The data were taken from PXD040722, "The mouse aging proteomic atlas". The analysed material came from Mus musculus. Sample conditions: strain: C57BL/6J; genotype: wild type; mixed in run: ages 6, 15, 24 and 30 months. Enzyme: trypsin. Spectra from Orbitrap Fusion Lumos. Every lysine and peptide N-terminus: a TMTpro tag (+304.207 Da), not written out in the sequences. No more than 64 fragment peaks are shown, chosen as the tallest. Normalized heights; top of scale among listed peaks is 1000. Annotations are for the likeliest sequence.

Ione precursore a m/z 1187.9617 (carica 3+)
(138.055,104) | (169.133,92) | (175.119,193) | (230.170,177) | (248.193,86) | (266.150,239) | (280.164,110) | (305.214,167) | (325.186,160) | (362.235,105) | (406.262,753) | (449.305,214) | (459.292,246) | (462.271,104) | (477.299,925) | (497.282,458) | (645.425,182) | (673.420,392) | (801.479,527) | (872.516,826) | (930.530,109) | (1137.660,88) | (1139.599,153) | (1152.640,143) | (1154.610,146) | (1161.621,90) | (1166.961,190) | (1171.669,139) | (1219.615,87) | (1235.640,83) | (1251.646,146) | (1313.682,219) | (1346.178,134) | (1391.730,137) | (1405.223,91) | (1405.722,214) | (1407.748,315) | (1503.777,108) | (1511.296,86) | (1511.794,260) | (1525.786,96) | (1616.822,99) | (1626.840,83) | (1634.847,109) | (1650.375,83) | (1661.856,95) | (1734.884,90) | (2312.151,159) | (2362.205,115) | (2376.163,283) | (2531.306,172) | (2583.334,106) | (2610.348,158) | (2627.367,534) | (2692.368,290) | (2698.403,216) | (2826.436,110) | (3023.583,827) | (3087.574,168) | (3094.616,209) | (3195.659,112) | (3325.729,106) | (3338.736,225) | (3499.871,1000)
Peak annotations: [(175.119, "y1 +R"), (497.282, "y5"), (406.262, "b1 +T"), (477.299, "b2 +A"), (673.420, "b4 +PV"), (801.479, "b5 +Q"), (872.516, "b6 +A"), (1137.660, "b9 +PPA"), (1139.599, "y11-NH3"), (1407.748, "y14-CH4SO"), (1734.884, "y17-CH4SO"), (459.292, "b2-H2O"), (449.305, "a2"), (645.425, "a4"), (266.150, "APP internal"), (325.186, "PVQ internal"), (462.271, "PPAPV internal"), (305.214, "whole tag")]
Leading candidate: TAPVQAPPAPVTVTETPEPAM(+15.99)PSGVYRPPGAR
Confidence: very likely
Mods: oxidation on M21
Calculated monoisotopic mass: 3560.8622 Da
Precursor error: +0.3 ppm
Bond coverage: 8 of 31
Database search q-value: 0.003
Neutral mass: 3560.863 Da
Order not shown by the fragments: P3-V4, P7-A9, P10-R27, P28-A31